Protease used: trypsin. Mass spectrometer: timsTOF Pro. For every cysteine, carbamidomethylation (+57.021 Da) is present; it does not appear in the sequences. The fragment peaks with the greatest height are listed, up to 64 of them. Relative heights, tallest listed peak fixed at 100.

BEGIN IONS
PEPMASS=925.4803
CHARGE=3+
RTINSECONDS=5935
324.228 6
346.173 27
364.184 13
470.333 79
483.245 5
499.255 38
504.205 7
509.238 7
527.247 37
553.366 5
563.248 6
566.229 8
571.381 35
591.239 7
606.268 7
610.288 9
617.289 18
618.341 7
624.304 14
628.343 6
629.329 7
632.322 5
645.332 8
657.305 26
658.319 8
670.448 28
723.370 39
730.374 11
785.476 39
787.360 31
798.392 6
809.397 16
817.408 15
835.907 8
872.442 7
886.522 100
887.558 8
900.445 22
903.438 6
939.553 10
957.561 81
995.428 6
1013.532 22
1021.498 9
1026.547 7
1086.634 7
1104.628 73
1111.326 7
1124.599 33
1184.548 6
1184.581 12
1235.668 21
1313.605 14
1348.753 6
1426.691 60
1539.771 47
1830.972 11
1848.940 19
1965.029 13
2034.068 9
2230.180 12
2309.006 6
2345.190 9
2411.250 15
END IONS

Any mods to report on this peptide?
No modification to report.

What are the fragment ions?
324.228: internal PII
346.173: b3-H2O
364.184: b3
470.333: y4
499.255: a4
504.205: internal PNYE
509.238: b4-H2O
527.247: b4
553.366: y5-H2O
571.381: y5
617.289: internal PNYEI
618.341: y11^2+
624.304: b5
658.319: internal PVSPNY
670.448: y6
723.370: b6
730.374: internal PNYEIL
785.476: y7
886.522: y8
939.553: y9-H2O
957.561: y9
1021.498: b9
1026.547: y18^2+
1104.628: y10
1124.599: y20^2+
1235.668: y11
1313.605: b11
1348.753: y12
1426.691: b12
1539.771: b13
1965.029: y17
2034.068: y18-H2O
2230.180: y20-H2O
2411.250: y21

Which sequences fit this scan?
{"ISYYPVSPNYEILMFATDVTPIIK": 0.99}

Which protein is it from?
C3/C5 convertase (LOC113038496, A0A6P6IVN0, Carassius auratus), residues 286 to 309 (not unique: other genes encoding it, 2).

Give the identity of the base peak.
The peak at m/z 886.522 is the ion y8, which here means the last 8 residues (TDVTPIIK), charge 1+.

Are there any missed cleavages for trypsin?
None.

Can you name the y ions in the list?
y4, y5, y6, y7, y8, y9, y10, y11, y12, y17, y18, y20 and y21.